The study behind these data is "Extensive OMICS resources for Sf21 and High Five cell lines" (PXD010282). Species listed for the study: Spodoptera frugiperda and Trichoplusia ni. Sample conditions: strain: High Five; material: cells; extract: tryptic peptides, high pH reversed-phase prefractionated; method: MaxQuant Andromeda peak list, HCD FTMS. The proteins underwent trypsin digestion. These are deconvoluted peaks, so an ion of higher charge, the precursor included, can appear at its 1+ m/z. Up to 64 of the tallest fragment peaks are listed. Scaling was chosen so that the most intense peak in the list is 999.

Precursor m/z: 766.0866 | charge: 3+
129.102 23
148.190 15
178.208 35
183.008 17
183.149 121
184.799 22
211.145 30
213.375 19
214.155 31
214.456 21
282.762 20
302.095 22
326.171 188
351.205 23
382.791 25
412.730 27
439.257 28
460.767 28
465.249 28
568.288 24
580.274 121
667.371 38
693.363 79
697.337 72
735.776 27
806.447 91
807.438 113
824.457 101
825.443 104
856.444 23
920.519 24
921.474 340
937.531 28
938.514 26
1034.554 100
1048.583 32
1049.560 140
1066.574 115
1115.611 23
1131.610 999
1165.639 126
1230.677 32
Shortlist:
#1 QLKPIDELEVPLDLLDNFGK, secure, 99%
Modifications: none
Molecular formula: C105H170N24O33
Matched intensity: 86%
Bond coverage: 11 of 19
Taxon: Trichoplusia ni
Residues whose order the peaks leave open: Q1-E7, F18-K20
Labelled peaks: 1131.610: y10; 921.474: y8; 326.171: int. PID; 1049.560: b9-NH3; 1165.639: b10; 183.149: int. PI-CO; 580.274: y5; 1066.574: b9; 807.438: b7-NH3; 824.457: b7; 1034.554: y9; 806.447: y7; 693.363: y6; 667.371: int. PLDLLD; 1230.677: y11; 1048.583: b9-H2O; 214.155: a2; 211.145: int. PI; 439.257: int. LEVP; 460.767: b8-NH3²⁺; 465.249: y4; 937.531: b8; 412.730: b7²⁺; 920.519: b8-NH3; 351.205: y3; 129.102: y1-H2O